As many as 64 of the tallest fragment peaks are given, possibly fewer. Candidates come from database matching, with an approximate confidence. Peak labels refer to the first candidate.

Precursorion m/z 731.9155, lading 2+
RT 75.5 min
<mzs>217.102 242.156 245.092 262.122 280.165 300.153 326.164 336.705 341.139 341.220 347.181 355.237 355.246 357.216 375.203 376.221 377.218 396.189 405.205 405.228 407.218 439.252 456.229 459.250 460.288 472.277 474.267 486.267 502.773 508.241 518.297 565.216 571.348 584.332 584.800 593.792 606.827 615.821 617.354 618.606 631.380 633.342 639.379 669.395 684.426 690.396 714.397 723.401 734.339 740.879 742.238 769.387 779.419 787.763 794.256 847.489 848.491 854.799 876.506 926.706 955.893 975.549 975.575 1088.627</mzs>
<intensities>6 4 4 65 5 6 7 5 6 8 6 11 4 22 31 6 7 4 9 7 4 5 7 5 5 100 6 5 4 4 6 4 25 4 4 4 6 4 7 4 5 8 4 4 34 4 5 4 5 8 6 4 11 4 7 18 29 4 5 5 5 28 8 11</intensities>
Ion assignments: [(245.092, "b2-17"), (262.122, "b2"), (341.220, "internal-NLL"), (357.216, "y3-18"), (375.203, "b3"), (376.221, "internal-YIV"), (439.252, "internal-IVPE"), (472.277, "y4"), (518.297, "internal-LLQY"), (571.348, "y5"), (684.426, "y6"), (723.401, "prec-17^2"), (779.419, "b6"), (847.489, "y7"), (975.549, "y8"), (1088.627, "b9")]
Candidate peptides:
* FNLLQYIVPEVK, 99%
PTMs: none; Error: -4.6 ppm; Cleavages seen: 8 of 11; Measured neutral mass: 1461.816 Da

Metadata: For digestion, trypsin was used. Instrument for these spectra: timsTOF Pro.